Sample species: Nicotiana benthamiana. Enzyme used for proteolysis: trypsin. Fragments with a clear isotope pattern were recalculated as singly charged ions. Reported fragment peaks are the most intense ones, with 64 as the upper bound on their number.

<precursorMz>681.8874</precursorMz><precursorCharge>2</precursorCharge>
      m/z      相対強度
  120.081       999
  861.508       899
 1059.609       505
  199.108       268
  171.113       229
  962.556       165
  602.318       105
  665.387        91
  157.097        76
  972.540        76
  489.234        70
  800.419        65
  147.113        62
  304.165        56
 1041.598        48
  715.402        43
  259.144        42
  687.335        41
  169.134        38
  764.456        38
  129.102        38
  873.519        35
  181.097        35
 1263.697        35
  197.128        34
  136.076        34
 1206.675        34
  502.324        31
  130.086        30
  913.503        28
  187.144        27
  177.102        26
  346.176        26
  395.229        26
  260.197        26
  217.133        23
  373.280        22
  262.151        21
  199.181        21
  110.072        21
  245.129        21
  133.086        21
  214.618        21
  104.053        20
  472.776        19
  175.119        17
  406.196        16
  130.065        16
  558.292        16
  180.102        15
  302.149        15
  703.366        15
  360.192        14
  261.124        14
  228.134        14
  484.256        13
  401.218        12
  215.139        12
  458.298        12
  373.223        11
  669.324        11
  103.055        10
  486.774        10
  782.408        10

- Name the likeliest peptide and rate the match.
  VGFPTPVYEIIK
Confidence: near certain

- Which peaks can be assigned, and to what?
  * 120.081 = immonium F
* 129.102 = a2
* 130.086 = y1-NH3
* 136.076 = immonium Y
* 147.113 = y1
* 157.097 = b2
* 169.134 = internal-PV-CO
* 171.113 = internal-PT-CO
* 181.097 = internal-PT-H2O
* 197.128 = internal-PV
* 199.108 = internal-PT
* 217.133 = internal-FP-CO
* 245.129 = internal-FP
* 260.197 = y2
* 302.149 = internal-GFP
* 304.165 = b3
* 346.176 = internal-FPT
* 360.192 = internal-PVY
* 373.223 = a4
* 373.280 = y3
* 395.229 = internal-PTPV
* 401.218 = b4
* 406.196 = internal-YEI
* 472.776 = y8-H2O 2+
* 484.256 = b5-H2O
* 489.234 = internal-PVYE
* 502.324 = y4
* 558.292 = internal-PTPVY
* 602.318 = internal-PVYEI
* 665.387 = y5
* 687.335 = internal-PTPVYE
* 715.402 = internal-PVYEII
* 764.456 = y6
* 861.508 = y7
* 962.556 = y8
* 1041.598 = y9-H2O
* 1059.609 = y9
* 1206.675 = y10
* 1263.697 = y11

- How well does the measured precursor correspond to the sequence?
  The calculated m/z is 681.8870, so the error is +0.6 ppm.

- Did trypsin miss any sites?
  There are none.

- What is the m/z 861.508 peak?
  The peak at m/z 861.508 is y7: the last 7 residues (PVYEIIK), charge 1+.